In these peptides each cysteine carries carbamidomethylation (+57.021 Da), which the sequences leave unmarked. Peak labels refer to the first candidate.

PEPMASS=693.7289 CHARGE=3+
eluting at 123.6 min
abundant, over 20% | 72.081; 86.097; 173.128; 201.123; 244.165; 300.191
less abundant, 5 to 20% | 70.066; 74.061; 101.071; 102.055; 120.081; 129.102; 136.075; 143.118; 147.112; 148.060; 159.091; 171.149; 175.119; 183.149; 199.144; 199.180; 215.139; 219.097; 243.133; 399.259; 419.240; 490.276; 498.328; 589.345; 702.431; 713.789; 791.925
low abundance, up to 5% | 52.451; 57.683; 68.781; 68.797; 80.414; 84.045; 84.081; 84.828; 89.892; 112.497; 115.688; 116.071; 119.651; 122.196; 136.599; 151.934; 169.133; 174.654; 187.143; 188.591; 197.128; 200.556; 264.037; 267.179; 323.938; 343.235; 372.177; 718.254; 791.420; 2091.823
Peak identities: 147.112 y1, 74.061 y1++, 244.165 y2, 343.235 y3, 791.420 y14++, 201.123 b2, 300.191 b3, 399.259 b4, 498.328 b5, 129.102 y1-H2O, 173.128 a2, 169.133 int VP-CO, 171.149 int VV-CO, 187.143 int TI-CO, 197.128 int VP, 199.144 int VV, 215.139 int TI, 70.066 imm(P), 72.081 imm(V), 84.045 imm(E-H2O), 84.081 imm(K-NH3), 86.097 imm(L/I), 102.055 imm(E)
Assignment: TVVVVGTILDDERLPEVPK
Conf.: 90%
Alternative assignments: none found
Modified residues: none
Elemental formula: C93H159N23O30
Calculated monoisotopic mass: 2078.1623 Da
Bond coverage: 7 of 18
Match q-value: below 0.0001
Precursor neutral mass: 2078.165 Da
Stretches of unproven order: T1-V2, G6-E16

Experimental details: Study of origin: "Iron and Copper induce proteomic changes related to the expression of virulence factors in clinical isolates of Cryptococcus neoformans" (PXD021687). The sample originates from Cryptococcus neoformans VNI. Experimental condition: strain: clinical isolate 2807 (VNI); material: cytoplasmic protein extract of yeast cells; medium: minimal medium. For digestion, trypsin was used. Mass spectrometer used: Q Exactive HF.